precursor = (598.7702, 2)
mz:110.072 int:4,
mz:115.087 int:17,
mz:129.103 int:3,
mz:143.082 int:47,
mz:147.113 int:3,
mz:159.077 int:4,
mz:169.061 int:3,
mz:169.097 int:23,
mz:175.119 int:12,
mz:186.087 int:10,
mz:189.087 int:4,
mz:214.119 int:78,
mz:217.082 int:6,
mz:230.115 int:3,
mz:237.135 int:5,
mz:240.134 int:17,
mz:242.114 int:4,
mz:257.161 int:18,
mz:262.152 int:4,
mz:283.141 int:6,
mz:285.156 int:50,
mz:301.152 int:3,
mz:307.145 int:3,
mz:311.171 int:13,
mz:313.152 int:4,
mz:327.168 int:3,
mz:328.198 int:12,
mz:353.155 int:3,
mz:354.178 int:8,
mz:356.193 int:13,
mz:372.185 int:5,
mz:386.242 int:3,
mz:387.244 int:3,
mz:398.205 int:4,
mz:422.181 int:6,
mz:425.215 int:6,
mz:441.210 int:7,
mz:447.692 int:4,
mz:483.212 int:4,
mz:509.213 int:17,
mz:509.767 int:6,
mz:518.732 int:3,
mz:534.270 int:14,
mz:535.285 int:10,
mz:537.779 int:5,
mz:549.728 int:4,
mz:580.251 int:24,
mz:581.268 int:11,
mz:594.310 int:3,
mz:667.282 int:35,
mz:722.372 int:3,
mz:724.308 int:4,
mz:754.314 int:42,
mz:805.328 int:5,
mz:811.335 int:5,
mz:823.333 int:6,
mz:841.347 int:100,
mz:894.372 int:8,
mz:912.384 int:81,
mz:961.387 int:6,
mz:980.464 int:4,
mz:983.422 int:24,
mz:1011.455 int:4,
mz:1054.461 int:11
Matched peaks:
175.12	y1 +R
262.15	y2 +S
422.18	y3 +C[Carbamidomethyl]
509.21	y4 +S
580.25	y5 +A
667.28	y6 +S
754.31	y7 +S
841.35	y8 +S
912.38	y9 +A
983.42	y10 +A
1054.46	y11 +A
143.08	b2 +AA
214.12	b3 +A
285.16	b4 +A
356.19	b5 +A
823.33	y8-H2O
894.37	y9-H2O
447.69	y9-H2O(2+)
483.21	y10-H2O(2+)
518.73	y11-H2O(2+)
425.22	b6-H2O
115.09	a2
257.16	a4
328.20	a5
159.08	int AS
230.12	int AAS
301.15	int AAAS
First choice: AAAAASSSASC[Carbamidomethyl]SR, probability 99%
PTMs: carbamidomethylation on C11; Elemental formula: C44H77N17O20S; Theoretical neutral mass: 1195.5251 Da; Error: +0.6 ppm; Cleavages seen: 11 of 12; From protein: Cytoskeleton-associated protein 4 (CKAP4, Q07065); Measured neutral mass: 1195.526 Da; Order not shown by the fragments: none

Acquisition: This one is from Homo sapiens. Sample conditions: material: colorectal tissue, microdissected cells (FFPE); clinical group: adenoma. Method used for fragmentation: HCD.